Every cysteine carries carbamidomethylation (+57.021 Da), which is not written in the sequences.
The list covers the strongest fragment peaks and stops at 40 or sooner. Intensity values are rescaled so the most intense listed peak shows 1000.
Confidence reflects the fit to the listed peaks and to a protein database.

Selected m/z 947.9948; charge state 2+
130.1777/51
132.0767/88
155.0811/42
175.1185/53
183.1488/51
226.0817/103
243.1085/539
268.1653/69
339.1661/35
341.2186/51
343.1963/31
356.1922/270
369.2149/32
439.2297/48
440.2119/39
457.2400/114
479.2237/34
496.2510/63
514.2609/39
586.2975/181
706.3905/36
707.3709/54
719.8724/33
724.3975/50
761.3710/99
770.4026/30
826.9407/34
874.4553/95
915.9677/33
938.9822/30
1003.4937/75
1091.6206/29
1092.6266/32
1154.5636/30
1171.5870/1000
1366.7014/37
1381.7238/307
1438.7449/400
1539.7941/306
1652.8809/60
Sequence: NQLTGPIPAELGNCAALR
Est. probability: 0.99
Competing matches: none found
Modified residues: only the fixed ones | Monoisotopic mass: 1893.9731 Da | Mass error: +1.0 ppm | Intensity explained: 91% | From protein: Uncharacterized protein (AXG93_1864s1120, A0A176WR33) | Taxon: Marchantia polymorpha | Order not shown by the fragments: N1-Q2, P6-I7, P8-A9, G12-L17
Fragment matches: 155.0811: GP internal, 175.1185: y1, 226.0817: b2-NH3, 243.1085: b2, 268.1653: GPI internal, 339.1661: b3-NH3, 343.1963: QLT internal, 356.1922: b3, 369.2149: LTGP internal, 439.2297: b4-H2O, 440.2119: b4-NH3, 457.2400: b4, 496.2510: b5-H2O, 514.2609: b5, 586.2975: y11^2, 706.3905: b7-H2O, 707.3709: b7-NH3, 719.8724: y14^2, 724.3975: b7, 761.3710: y7, 770.4026: y15^2, 826.9407: y16^2, 874.4553: y8, 938.9822: p-H2O^2, 1003.4937: y9, 1154.5636: y11-NH3, 1171.5870: y11, 1381.7238: y13, 1438.7449: y14, 1539.7941: y15, 1652.8809: y16

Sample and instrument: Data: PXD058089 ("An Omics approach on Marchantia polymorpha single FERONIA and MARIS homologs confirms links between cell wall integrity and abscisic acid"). The sample material stems from Marchantia polymorpha. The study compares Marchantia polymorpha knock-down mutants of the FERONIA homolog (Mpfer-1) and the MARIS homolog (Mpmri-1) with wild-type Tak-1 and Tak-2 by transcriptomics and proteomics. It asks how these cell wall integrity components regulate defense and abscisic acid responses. Sample conditions: run type: fraction series; material: thallus with rhizoids; pooled conditions: Tak-1, Tak-2, Mpfer-1, Mpmri-1; extract: strong cation exchange fractionation; fraction: SCX fraction 5. The enzyme used for digestion was trypsin. Fragmentation: HCD; instrument: Q Exactive Plus.